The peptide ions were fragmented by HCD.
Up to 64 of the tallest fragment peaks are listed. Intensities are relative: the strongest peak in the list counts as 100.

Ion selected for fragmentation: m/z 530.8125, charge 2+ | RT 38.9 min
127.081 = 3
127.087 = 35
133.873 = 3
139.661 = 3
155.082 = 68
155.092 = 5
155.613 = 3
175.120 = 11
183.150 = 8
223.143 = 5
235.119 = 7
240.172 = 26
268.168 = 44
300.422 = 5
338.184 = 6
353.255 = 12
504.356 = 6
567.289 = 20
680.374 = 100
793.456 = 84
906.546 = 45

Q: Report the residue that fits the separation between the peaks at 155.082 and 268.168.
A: Delta = 113.086; match: leucine or isoleucine (L/I) (residue mass 113.084).

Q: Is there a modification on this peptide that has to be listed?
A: Nope.

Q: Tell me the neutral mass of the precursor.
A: (m/z − 1.00728) × 2 = 1059.610 Da.

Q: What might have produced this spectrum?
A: GPIILQTYR (confidence 99%)

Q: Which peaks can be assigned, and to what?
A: a2+ at 127.09, b2+ at 155.08, y1+ at 175.12, a3+ at 240.17, b3+ at 268.17, y2+ at 338.18, y4+ at 567.29, y5+ at 680.37, y6+ at 793.46, y7+ at 906.55

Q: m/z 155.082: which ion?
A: m/z 155.082 is due to b2+, that is, the first 2 residues (GP), charge 1+.

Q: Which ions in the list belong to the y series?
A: y1, y2, y4, y5, y6 and y7.

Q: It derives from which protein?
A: Putative neutrophil cytosol factor 1B (NCF1B, A6NI72), residues 155 to 163 (shared; other genes: 2).